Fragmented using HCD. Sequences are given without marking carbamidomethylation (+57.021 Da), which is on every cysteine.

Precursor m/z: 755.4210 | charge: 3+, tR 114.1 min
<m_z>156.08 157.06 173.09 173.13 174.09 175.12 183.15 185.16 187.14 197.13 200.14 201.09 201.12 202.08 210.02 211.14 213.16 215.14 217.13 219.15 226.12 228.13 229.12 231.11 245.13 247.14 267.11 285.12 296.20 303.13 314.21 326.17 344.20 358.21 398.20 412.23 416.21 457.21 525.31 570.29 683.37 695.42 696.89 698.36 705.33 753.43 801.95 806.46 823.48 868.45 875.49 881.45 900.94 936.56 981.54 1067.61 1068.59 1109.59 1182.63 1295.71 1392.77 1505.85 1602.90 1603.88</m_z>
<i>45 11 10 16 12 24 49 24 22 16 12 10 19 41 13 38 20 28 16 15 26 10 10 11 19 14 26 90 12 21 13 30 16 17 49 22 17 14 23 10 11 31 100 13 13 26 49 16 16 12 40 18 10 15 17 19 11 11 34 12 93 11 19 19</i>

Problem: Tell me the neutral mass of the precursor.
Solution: Result 2263.241 Da; calc: (m/z − 1.00728) × 3.

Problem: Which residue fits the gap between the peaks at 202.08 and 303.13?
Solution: Measured gap 101.05 versus residue mass 101.05: a match to threonine (T).

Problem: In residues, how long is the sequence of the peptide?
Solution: 21 residues long.

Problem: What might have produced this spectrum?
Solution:
- NSTIVFPLPIDMLQGIIGAKH, probability 99%

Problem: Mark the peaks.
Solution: 696.89: y(13)++, 1392.77: y(13), 285.12: b(3)-H2O, 801.95: y(15)++, 183.15: int. PL-CO, 398.20: b(4)-H2O, 156.08: y(1), 202.08: b(2), 875.49: y(16)++, 211.14: int. PL, 1182.63: y(11), 695.42: y(7), 326.17: int. PID, 215.14: int. TI, 753.43: y(14)++, 185.16: int. IV-CO, 525.31: y(5), 412.23: y(4), 187.14: int. TI-CO, 303.13: b(3), 213.16: int. IV, 1602.90: y(15), 201.12: int. ID-CO, 1067.61: y(10), 245.13: int. FP, 358.21: int. FPL, 416.21: b(4), 806.46: y(8)-NH3, 344.20: int. VFP, 823.48: y(8), 217.13: int. FP-CO, 197.13: int. TI-H2O, 936.56: y(9), 219.15: int. VF-CO, 247.14: int. VF, 457.21: int. PIDM, 314.21: int. TIV, 174.09: a(2), 200.14: int. AK, 1295.71: y(12), 296.20: int. TIV-H2O, 1505.85: y(14), 229.12: int. ID, 570.29: int. PIDML

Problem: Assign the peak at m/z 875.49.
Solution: Peak at m/z 875.49, assigned y(16)++: the last 16 residues (FPLPIDMLQGIIGAKH), charge 2+.